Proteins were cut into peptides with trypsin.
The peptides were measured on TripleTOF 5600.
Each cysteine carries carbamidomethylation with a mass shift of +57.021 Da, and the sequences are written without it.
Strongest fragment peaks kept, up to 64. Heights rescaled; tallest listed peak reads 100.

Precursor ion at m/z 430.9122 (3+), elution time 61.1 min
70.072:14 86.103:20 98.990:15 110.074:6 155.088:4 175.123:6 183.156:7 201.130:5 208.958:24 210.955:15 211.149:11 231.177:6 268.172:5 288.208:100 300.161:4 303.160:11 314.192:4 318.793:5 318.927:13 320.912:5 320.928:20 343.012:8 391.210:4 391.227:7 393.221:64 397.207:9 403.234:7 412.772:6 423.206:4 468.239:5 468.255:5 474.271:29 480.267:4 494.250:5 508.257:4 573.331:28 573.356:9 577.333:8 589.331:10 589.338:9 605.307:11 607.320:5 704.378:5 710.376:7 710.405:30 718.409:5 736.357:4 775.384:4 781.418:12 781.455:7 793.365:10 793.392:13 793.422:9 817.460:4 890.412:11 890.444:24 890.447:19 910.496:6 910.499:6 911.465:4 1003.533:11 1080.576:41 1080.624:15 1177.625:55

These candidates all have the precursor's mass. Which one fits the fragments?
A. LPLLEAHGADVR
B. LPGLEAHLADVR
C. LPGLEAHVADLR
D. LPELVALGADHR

C = LPGLEAHVADLR. b and y ions matched in the spectrum: 5 for A, 12 for B, 17 for C and 5 for D.

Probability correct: 0.99
Ions assigned:
y1	175.123
y2	288.208
y3	403.234
y4	474.271
y5	573.331
y6	710.405
y7	781.418
y7(2+)	391.227
y8	910.496
y10	1080.576
y11	1177.625
y11(2+)	589.331
y11(3+)	393.221
b2	211.149
b3	268.172
b7	718.409
b8	817.460
b10	1003.533
a2	183.156
internal-GLE	300.161
internal-HVAD	423.206
internal-PGLEA	468.255
internal-PGLEAH	605.307
immonium H	110.074